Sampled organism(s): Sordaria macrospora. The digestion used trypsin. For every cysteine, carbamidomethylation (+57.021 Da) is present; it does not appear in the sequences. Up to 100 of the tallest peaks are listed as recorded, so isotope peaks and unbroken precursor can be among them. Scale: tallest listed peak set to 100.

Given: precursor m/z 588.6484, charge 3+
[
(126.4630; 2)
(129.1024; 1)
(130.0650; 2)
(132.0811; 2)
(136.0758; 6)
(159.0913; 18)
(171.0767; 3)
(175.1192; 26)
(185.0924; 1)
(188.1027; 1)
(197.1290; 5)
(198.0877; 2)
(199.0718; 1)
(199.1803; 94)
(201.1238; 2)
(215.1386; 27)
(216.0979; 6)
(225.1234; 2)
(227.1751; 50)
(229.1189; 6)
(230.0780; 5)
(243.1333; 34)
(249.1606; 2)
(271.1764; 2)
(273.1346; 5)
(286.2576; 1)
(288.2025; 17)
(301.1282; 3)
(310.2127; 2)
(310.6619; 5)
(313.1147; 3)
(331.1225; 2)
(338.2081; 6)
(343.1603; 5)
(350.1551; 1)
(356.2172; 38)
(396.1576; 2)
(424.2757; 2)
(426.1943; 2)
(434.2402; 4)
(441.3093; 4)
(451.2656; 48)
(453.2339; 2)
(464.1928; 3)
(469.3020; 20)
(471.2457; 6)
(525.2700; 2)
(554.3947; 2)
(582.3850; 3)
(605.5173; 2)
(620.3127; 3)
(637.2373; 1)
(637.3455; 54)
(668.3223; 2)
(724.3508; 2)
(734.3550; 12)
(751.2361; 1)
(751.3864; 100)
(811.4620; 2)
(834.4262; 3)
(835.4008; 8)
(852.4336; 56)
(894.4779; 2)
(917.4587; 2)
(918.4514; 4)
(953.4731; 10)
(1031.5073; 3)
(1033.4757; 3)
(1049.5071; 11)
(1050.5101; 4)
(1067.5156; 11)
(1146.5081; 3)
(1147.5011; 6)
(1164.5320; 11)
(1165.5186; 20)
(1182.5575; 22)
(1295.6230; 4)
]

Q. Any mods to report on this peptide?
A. No.

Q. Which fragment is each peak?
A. 751.3864 -> y5; 199.1803 -> a2; 852.4336 -> y6; 637.3455 -> y4; 227.1751 -> b2; 451.2656 -> y3; 356.2172 -> b3; 243.1333 -> internal LE; 215.1386 -> internal LE-CO; 175.1192 -> y1; 1182.5575 -> y9; 1165.5186 -> y9-NH3; 469.3020 -> b4; 159.0913 -> imm W; 288.2025 -> y2; 734.3550 -> y5-NH3; 1049.5071 -> y8-H2O; 1164.5320 -> y9-H2O; 1067.5156 -> y8; 953.4731 -> y7; 835.4008 -> y6-NH3; 338.2081 -> b3-H2O; 229.1189 -> internal ID; 471.2457 -> internal ELID; 136.0758 -> imm Y; 216.0979 -> internal NT; 230.0780 -> internal DN; 343.1603 -> internal IDN; 273.1346 -> internal NW-CO; 310.6619 -> y4-NH3^2+; 1050.5101 -> y8-H2O isotope; 1295.6230 -> y10; 441.3093 -> a4; 434.2402 -> y3-NH3; 582.3850 -> b5; 301.1282 -> internal NW; 834.4262 -> y6-H2O; 464.1928 -> internal NWY; 313.1147 -> internal DNT-H2O; 620.3127 -> y4-NH3; 198.0877 -> internal NT-H2O; 331.1225 -> internal DNT; 201.1238 -> internal ID-CO; 811.4620 -> b7; 271.1764 -> y2-NH3; 225.1234 -> internal LE-H2O; 188.1027 -> internal NT-CO

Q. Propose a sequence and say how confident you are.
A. LLELIDNTTNWYIR
Probability: 99%